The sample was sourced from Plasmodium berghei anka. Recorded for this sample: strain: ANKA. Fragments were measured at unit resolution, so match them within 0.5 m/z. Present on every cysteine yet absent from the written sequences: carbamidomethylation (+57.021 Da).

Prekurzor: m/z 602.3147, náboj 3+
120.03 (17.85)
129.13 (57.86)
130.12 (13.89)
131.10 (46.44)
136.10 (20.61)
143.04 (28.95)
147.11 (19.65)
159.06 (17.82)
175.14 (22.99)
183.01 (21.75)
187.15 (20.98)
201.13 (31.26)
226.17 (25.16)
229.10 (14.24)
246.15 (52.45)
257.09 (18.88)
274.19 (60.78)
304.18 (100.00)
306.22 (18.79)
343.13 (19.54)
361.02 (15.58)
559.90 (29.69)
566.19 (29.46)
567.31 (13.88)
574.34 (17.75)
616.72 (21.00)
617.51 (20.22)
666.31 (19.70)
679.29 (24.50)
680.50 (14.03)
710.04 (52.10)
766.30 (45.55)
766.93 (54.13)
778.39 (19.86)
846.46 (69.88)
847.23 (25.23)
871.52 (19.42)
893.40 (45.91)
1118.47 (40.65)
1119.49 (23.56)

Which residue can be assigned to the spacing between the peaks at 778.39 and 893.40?
The residue mass of aspartate (D) is 115.03, which matches the gap of 115.01.

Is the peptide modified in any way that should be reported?
None to report.

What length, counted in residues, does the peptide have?
Residues: 15.

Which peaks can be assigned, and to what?
| m/z | ion |
|---|---|
| 175.14 | y_1+ +R |
| 304.18 | y_2+ +E |
| 566.19 | y_4+ +FD |
| 679.29 | y_5+ +I |
| 778.39 | y_6+ +V |
| 893.40 | y_7+ +D |
| 1118.47 | y_9+ +PK |
| 559.90 | y_9++ |
| 616.72 | y_10++ +N |
| 666.31 | y_11++ +V |
| 710.04 | y_12++ +S |
| 766.30 | y_13++ +L |
| 846.46 | y_14++ +C |
| 274.19 | b_2+ +IC |
| 246.15 | a_2+ |
| 120.03 | imm(F) |
| 567.31 | y_4+ 13C |
| 1119.49 | y_9+ 13C |

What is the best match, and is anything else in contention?
- ICLSVNPKDVIFDER: 0.99